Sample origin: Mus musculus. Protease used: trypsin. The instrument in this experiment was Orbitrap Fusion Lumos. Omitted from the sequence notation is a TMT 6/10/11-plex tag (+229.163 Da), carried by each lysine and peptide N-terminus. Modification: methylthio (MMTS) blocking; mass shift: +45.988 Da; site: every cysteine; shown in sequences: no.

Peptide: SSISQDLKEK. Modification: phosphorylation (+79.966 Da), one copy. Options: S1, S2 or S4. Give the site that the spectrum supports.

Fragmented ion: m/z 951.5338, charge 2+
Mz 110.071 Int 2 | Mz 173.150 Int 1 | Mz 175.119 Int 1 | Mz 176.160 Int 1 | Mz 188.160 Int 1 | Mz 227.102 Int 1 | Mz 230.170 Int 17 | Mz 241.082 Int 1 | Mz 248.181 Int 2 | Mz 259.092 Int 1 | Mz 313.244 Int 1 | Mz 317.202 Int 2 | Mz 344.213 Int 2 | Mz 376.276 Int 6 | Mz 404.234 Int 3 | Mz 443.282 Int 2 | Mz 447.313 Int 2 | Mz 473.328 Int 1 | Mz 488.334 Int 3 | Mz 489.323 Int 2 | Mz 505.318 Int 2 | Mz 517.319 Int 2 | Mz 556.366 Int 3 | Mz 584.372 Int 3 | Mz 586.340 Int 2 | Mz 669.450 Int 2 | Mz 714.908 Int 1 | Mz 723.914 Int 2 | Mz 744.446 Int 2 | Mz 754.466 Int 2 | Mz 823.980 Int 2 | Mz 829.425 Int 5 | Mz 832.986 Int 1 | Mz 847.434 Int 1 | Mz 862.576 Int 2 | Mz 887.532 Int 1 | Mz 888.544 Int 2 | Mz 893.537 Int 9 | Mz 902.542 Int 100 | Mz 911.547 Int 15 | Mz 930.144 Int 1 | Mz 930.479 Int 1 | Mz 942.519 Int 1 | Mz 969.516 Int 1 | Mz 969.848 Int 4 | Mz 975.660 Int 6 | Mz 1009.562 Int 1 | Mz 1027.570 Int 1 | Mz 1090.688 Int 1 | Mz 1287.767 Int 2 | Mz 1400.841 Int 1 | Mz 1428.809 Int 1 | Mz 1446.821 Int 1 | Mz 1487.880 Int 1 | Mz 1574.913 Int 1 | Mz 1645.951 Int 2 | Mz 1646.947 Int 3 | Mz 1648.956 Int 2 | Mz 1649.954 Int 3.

Modification at S4 explains b(2) at 404.234 and b(3) at 517.319; modification at S2 does not. Supporting ion data: b(1) at 317.202, b(2) at 404.234 and b(3) at 517.319. Fit: S4, not S1. It is on S4, making the peptide SSIS(ph)QDLKEK.

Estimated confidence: firm, 99%
Interpreted peaks: 230.170 is tag ion, 317.202 is b(1), 376.276 is y(1), 404.234 is b(2), 489.323 is a(3), 505.318 is y(2), 517.319 is b(3), 586.340 is b(4)-H3PO4, 714.908 is b(9)-H3PO4²⁺, 744.446 is y(9)-H3PO4²⁺, 829.425 is b(6)-H3PO4, 862.576 is y(3), 902.542 is p-H3PO4²⁺, 942.519 is p-H2O²⁺, 975.660 is y(4), 1090.688 is y(5), 1287.767 is y(7)-H3PO4, 1400.841 is y(8)-H3PO4, 1428.809 is b(9)-H3PO4, 1487.880 is y(9)-H3PO4